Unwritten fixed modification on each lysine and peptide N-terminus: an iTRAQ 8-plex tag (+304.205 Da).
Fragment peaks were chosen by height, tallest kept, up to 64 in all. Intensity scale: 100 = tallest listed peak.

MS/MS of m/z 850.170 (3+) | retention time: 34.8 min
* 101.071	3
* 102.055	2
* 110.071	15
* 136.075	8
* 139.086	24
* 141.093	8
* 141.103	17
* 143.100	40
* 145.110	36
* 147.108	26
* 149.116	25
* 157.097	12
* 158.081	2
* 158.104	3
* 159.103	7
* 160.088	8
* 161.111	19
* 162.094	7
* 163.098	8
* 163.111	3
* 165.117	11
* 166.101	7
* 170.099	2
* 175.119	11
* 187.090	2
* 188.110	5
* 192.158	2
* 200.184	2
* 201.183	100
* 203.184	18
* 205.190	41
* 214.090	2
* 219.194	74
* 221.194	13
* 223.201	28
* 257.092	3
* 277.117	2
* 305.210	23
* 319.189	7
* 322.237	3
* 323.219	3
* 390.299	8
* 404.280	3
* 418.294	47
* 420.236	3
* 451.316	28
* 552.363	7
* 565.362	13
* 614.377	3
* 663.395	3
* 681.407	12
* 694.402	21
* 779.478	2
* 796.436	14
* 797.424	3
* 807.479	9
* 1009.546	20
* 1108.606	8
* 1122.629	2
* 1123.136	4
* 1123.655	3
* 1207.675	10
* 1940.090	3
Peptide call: LFEISDVVLKDETK
Probability correct: 99%
Mods: only the fixed ones | Elemental formula: C95[13C]21H194N25[15N]3O34 | Calculated monoisotopic mass: 2547.4928 Da | Matched intensity: 26% | Observed mass: 2547.488 Da
Peak labels:
451.316: y1+
552.363: y2+
681.407: y3+
796.436: y4+
418.294: b1+
565.362: b2+
694.402: b3+
807.479: b4+
1009.546: b6+
1108.606: b7+
1207.675: b8+
663.395: y3-H2O+
390.299: a1+
102.055: imm(E)
305.210: tag ion

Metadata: The material is from Acanthochromis polyacanthus. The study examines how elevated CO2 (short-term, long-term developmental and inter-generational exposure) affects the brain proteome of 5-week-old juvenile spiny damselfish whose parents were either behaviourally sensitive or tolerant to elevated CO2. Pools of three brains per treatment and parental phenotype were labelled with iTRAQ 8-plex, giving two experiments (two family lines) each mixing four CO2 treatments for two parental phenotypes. Recorded for this sample: material: whole brain; time: juvenile, 5 weeks old; extract: protein, tryptic peptides, SCX fractionated; mixed channels: control and elevated CO2 (short-term, long-term, inter-generational) for sensitive and tolerant parental phenotypes. Proteins were proteolysed with trypsin. Acquired on Q Exactive HF.